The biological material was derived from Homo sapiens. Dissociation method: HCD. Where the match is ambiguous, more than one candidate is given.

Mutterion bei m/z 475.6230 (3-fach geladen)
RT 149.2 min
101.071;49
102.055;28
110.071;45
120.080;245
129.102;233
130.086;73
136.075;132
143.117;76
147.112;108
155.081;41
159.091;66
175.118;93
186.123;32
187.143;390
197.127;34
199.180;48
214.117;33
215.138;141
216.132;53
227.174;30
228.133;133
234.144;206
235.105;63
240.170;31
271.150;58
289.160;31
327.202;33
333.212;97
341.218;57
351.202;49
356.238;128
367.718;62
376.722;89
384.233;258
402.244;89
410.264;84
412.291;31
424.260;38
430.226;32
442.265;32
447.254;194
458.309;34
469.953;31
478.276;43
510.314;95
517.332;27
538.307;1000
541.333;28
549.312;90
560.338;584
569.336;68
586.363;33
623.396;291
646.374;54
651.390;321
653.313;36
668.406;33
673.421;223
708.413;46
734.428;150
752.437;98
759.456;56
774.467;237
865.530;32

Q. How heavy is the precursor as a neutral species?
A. That works out to 1423.847 Da: (m/z − 1.00728) × 3.

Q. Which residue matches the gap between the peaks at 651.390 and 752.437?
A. The residue matching the gap of 101.047 is threonine (T), residue mass 101.048.

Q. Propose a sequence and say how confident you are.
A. RNIPGITLLNVSK 99%

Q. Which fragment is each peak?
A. 129.102 (y1-18) | 130.086 (y1-17) | 147.112 (y1) | 155.081 (int(PG)) | 186.123 (int(NV-28)) | 187.143 (int(IT-28)) | 197.127 (int(IT-18)) | 199.180 (int(LL-28)) | 214.117 (int(NV)) | 215.138 (int(IT)) | 216.132 (y2-18) | 227.174 (int(LL)) | 228.133 (int(NI)) | 234.144 (y2) | 271.150 (b2) | 327.202 (int(LNV)) | 333.212 (y3) | 341.218 (int(LLN)) | 356.238 (a3) | 367.718 (b7-18^2) | 376.722 (b7^2) | 384.233 (b3) | 424.260 (b8-18^2) | 430.226 (y4-17) | 442.265 (int(TLLN)) | 447.254 (y4) | 510.314 (a5) | 538.307 (b5) | 560.338 (y5) | 623.396 (a6) | 651.390 (b6) | 673.421 (y6) | 734.428 (b7-18) | 752.437 (b7) | 774.467 (y7) | 865.530 (b8)

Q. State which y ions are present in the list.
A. y1, y2, y3, y4, y5, y6 and y7.

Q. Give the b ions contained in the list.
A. b2, b3, b5, b6, b7 and b8.

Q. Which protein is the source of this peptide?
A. Large ribosomal subunit protein uL4 (RPL4, P36578), residues 222 to 234.